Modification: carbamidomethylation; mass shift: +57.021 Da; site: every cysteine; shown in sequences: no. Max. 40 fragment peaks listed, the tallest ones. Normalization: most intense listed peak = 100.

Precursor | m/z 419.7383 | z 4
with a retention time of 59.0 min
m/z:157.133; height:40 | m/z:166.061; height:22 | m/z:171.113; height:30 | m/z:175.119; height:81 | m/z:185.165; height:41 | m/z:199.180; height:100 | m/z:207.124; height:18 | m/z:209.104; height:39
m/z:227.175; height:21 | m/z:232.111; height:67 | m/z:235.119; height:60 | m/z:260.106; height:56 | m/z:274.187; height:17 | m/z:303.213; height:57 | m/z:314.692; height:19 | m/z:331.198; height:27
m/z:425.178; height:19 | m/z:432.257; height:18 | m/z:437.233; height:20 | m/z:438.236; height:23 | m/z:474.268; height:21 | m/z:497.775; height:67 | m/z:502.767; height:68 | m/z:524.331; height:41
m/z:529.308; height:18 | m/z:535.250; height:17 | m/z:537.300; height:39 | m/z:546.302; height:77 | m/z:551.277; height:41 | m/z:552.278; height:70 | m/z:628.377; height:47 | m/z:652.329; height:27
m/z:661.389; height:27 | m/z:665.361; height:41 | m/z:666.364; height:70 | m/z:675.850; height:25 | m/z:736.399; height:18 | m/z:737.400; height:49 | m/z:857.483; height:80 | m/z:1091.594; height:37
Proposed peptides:
* IIVCVPHGATPVEKR (0.99)
Modifications: only the fixed ones; Chemical formula: C74H126N22O20S; Monoisotopic mass: 1674.9239 Da; Mass error: +0.1 ppm; Intensity explained: 52%; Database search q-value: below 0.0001; From protein: Cell shape-determining protein MreB (mreB, Q5LWC2); Organism: Ruegeria pomeroyi; Neutral mass: 1674.924 Da
Peak labels: a2 = 199.180, y1 = 175.119, y8 = 857.483, y10(2+) = 546.302, y9(2+) = 497.775, int(VC-CO) = 232.111, int(PH) = 235.119, y2 = 303.213, int(VC) = 260.106, y5 = 628.377, y10-H2O(2+) = 537.300, y10 = 1091.594, y12(2+) = 675.850, b2 = 227.175, y5(2+) = 314.692, y3 = 432.257, int(PH-CO) = 207.124

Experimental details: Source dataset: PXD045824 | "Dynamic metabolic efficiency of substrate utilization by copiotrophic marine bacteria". Species in the dataset: Alteromonas macleodii and Ruegeria pomeroyi DSS-3. Experimental condition: strain: DSS-3; material: cells; medium: glucose + acetate. Protease for the digest: trypsin. The mass spectrometer was Orbitrap Fusion.